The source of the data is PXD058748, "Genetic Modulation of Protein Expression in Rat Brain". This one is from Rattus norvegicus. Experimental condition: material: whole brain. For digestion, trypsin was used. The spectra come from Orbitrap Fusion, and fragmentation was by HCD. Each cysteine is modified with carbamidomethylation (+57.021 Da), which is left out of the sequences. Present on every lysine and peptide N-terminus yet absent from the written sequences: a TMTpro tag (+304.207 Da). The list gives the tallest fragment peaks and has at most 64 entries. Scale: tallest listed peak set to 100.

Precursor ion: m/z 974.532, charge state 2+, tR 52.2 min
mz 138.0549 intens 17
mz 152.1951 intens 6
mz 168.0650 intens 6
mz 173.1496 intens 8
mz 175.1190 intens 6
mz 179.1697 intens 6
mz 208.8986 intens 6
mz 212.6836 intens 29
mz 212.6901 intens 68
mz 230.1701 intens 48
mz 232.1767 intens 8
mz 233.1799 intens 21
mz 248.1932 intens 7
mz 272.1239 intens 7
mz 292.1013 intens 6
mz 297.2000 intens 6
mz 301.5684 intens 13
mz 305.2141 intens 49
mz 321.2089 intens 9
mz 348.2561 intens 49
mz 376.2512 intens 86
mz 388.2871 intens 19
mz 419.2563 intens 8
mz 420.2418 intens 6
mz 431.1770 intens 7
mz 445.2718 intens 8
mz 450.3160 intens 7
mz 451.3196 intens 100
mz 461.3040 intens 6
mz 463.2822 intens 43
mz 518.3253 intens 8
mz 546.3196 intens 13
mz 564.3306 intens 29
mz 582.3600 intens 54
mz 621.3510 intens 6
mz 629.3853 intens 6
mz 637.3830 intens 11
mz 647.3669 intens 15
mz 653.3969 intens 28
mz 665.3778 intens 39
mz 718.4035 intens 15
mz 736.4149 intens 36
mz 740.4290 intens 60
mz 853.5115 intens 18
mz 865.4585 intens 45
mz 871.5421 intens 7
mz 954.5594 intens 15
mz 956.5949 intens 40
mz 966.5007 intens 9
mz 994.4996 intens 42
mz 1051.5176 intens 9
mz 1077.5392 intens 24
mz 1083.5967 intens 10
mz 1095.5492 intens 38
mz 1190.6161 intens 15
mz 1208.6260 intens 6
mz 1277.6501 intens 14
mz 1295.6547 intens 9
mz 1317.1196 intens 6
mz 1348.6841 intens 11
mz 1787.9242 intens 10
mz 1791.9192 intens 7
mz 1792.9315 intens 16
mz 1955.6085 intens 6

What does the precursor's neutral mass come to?
The value is 1947.049 Da, the product of (m/z − 1.00728) and 2.

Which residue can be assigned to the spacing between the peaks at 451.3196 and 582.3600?
The gap comes to 131.0404. The residue that fits is methionine (M), residue mass 131.0405.

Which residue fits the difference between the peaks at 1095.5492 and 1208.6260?
The observed gap, 113.0768, agrees with the residue mass of leucine or isoleucine (L/I), 113.0841.

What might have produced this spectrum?
ASTTAEETISAMK (99%)

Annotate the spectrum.
- y1, 451.3196
- y2, 582.3600
- y3, 653.3969
- y4, 740.4290
- y5, 853.5115
- y6, 954.5594
- y7, 1083.5967
- b1, 376.2512
- b2, 463.2822
- b3, 564.3306
- b4, 665.3778
- b5, 736.4149
- b6, 865.4585
- b7, 994.4996
- b8, 1095.5492
- b9, 1208.6260
- b10, 1295.6547
- b2-H2O, 445.2718
- b3-H2O, 546.3196
- b4-H2O, 647.3669
- b5-H2O, 718.4035
- b8-H2O, 1077.5392
- b9-H2O, 1190.6161
- b10-H2O, 1277.6501
- b11-H2O, 1348.6841
- a1, 348.2561
- a4, 637.3830
- a7, 966.5007
- int(TAEE), 431.1770
- tag ion, 305.2141

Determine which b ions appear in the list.
b1, b2, b3, b4, b5, b6, b7, b8, b9 and b10.

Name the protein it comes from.
ABC-type oligopeptide transporter ABCB9 (Abcb9, Q9QYJ4), residues 360 to 372.